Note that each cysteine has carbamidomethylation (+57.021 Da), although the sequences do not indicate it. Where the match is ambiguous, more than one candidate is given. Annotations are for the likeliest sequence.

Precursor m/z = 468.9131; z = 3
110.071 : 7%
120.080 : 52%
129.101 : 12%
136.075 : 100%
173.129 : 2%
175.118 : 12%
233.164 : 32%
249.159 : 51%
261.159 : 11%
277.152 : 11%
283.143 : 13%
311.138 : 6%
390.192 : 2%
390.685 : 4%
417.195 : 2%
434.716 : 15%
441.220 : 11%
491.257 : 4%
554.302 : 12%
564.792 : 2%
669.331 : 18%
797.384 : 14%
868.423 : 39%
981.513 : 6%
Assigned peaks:
m/z 110.071: H immonium
m/z 120.080: F immonium
m/z 136.075: Y immonium
m/z 175.118: y1
m/z 233.164: int. FL-CO
m/z 249.159: a2
m/z 261.159: int. FL
m/z 277.152: b2
m/z 283.143: int. YF-CO
m/z 311.138: int. YF
m/z 390.192: y6-H2O^2+
m/z 390.685: y6-NH3^2+
m/z 434.716: y7^2+
m/z 441.220: y3
m/z 491.257: y8^2+
m/z 554.302: y4
m/z 564.792: y9^2+
m/z 669.331: y5
m/z 797.384: y6
m/z 868.423: y7
m/z 981.513: y8
Assignment: LYFLAQDIHER
Reliability: 0.99
Chemical formula: C65H97N17O18 | Intensity explained: 96% | Protein match: Uncharacterized protein (PP_4954, Q88D73) | Residues: 248-258 | Species: Pseudomonas putida | Neutral mass: 1403.717 Da

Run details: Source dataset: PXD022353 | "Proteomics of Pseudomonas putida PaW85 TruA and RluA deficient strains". The biological source of the sample is Pseudomonas putida KT2440. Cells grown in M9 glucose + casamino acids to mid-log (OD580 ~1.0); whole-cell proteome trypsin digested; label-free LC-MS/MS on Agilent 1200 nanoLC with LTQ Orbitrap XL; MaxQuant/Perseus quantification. Sample details: strain: PaW85 (KT2440 isogenic); material: whole cells; genotype: wild type; medium: M9 glucose + casamino acids; time: mid-log phase. The enzyme used for digestion was trypsin. Mass spectrometer used: LTQ Orbitrap XL.